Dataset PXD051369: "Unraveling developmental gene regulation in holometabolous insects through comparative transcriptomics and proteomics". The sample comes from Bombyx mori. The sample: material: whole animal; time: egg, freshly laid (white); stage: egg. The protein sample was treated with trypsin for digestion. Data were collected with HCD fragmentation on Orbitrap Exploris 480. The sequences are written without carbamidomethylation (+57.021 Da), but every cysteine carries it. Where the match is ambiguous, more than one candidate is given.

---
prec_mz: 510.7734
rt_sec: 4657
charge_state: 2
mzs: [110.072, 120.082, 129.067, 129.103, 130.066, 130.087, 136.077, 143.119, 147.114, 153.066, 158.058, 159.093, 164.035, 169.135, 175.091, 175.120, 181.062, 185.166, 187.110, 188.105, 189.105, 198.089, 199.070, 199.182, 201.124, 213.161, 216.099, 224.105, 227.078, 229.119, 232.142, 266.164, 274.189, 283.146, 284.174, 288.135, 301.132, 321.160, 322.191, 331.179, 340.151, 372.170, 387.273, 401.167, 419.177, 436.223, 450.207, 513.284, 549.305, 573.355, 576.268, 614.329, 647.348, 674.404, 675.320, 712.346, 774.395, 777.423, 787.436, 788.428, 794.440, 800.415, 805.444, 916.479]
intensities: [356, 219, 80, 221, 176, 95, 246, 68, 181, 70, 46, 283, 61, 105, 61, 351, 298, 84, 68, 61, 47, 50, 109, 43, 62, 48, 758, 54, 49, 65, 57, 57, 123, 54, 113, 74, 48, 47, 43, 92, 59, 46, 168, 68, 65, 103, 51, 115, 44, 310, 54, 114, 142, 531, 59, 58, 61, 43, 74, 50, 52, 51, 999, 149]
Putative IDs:
1) SQMTWIVR (very strong, 99%)
PTMs: none
Elemental formula: C45H73N13O12S
Calculated monoisotopic mass: 1019.5222 Da
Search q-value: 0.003
Taxon: Bombyx mori
Measured neutral mass: 1019.532 Da
Order not shown by the fragments: S1-Q2
Ions assigned:
| m/z | ion |
|---|---|
| 159.093 | immonium W |
| 175.120 | y1 |
| 185.166 | int. IV-CO |
| 188.105 | a2 |
| 198.089 | b2-H2O |
| 199.070 | b2-NH3 |
| 213.161 | int. IV |
| 216.099 | b2 |
| 274.189 | y2 |
| 288.135 | int. TW |
| 387.273 | y3 |
| 401.167 | int. MTW-H2O |
| 419.177 | int. MTW |
| 573.355 | y4 |
| 674.404 | y5 |
| 787.436 | y6-H2O |
| 805.444 | y6 |
| 916.479 | y7-NH3 |